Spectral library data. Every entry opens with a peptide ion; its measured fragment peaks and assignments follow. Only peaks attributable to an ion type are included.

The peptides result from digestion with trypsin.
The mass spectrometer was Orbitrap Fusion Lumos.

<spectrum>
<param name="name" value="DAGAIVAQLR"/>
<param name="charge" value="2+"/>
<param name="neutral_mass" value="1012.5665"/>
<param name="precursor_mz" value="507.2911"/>
<m_z>159.076 175.119 187.071 200.103 242.150 244.093 287.134 288.203 297.121 299.173 315.131 416.263 428.214 487.300 586.368 699.453 770.493 827.509</m_z>
<int>31 8 31 5 6 85 11 6 4 4 53 9 6 45 100 77 12 47</int>
<annotation>"a2" "y1" "b2" "internal AQ" "internal QL" "b3" "a4" "y2" "b4-H2O" "internal VAQ" "b4" "y3" "b5" "y4" "y5" "y6" "y7" "y8"</annotation>
</spectrum>
Certainty: almost certain, 99%